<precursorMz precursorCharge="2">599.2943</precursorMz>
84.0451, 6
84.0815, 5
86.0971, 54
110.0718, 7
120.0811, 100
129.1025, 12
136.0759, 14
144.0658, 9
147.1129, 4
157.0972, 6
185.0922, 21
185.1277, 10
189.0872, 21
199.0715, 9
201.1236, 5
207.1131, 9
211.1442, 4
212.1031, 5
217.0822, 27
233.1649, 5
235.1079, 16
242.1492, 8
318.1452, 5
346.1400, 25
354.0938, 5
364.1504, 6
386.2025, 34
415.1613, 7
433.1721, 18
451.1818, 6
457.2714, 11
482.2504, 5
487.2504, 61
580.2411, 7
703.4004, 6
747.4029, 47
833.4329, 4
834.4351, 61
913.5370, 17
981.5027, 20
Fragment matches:
  185.13 y(1) +R(+10)
  242.15 y(2) +G
  386.20 y(4) +GS
  487.25 y(5) +T
  747.40 y(7) +FL
  834.44 y(8) +S
  981.50 y(9) +F
  217.08 b(2) +DT
  364.15 b(3) +F
  451.18 b(4) +S
  482.25 y(9)-H2O^2+
  199.07 b(2)-H2O
  346.14 b(3)-H2O
  433.17 b(4)-H2O
  580.24 b(5)-H2O
  189.09 a(2)
  207.11 int. FS-CO
  235.11 int. FS
  86.10 imm(L/I)
  120.08 imm(F)
Best match: DTFSFLTGSGR(+10), 99%
Chemical formula: C46[13C]6H78N10[15N]4O18; Mass error: +3.3 ppm; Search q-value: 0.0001; From protein: Electron transfer flavoprotein-ubiquinone oxidoreductase (Etf-QO, Q7JWF1); Residues: 134-144; Precursor neutral mass: 1196.574 Da; Order not fixed by the main ion series: D1-T2, F5-L6, G8-S9

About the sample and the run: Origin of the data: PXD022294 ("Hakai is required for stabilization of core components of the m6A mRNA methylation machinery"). This sample is of Drosophila melanogaster origin. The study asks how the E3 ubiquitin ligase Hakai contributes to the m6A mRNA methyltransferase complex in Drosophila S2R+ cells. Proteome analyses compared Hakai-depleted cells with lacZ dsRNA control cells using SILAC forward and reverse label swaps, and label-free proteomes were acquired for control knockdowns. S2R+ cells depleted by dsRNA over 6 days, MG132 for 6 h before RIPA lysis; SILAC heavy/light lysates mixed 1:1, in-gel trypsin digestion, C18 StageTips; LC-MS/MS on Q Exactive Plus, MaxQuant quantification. Recorded for this sample: strain: S2R+; material: cells; silac mix: Hakai knockdown (heavy) vs lacZ control knockdown (light), forward. The proteins underwent trypsin digestion. These are HCD spectra acquired on Q Exactive Plus.